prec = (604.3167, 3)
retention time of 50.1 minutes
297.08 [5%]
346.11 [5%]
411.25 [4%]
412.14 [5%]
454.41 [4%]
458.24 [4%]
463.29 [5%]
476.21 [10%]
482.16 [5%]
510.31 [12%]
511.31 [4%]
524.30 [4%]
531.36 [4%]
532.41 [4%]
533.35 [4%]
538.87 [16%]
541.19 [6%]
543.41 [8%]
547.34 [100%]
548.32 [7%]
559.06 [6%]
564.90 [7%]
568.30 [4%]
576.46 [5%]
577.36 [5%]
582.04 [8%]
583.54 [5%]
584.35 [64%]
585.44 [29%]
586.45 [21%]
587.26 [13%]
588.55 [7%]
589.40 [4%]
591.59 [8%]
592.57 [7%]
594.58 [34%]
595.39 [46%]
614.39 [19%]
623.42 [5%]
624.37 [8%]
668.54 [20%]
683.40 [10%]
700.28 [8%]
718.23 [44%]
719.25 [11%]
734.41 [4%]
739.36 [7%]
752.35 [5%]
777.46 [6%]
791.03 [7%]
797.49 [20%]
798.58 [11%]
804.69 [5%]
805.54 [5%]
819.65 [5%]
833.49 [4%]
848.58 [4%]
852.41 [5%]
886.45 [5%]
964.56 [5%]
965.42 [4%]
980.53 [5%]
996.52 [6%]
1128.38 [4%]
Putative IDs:
- GDM[Oxidation]GVEIPAQNVPIVQK	99%
Molecular formula: C78H131N21O26S | Monoisotopic mass: 1809.9295 Da | Precursor error: -0.7 ppm | Intensity explained: 49% | Backbone bonds with an ion: 7 of 16
Interpreted peaks: 458.24 (b5-H2O) | 463.29 (y8++) | 476.21 (b5) | 547.34 (y10++) | 584.35 (y5) | 585.44 (y5 13C) | 614.39 (b12++) | 668.54 (y12++) | 683.40 (y6) | 700.28 (b7-H2O) | 718.23 (b7 or y13++) | 797.49 (y7) | 798.58 (y7 13C) | 886.45 (b9) | 996.52 (y9)

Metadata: Protease for the digest: trypsin. Fragment spectra were generated by CID and measured on LTQ Orbitrap Velos. Low-resolution MS/MS; allow 0.5 m/z on fragment masses.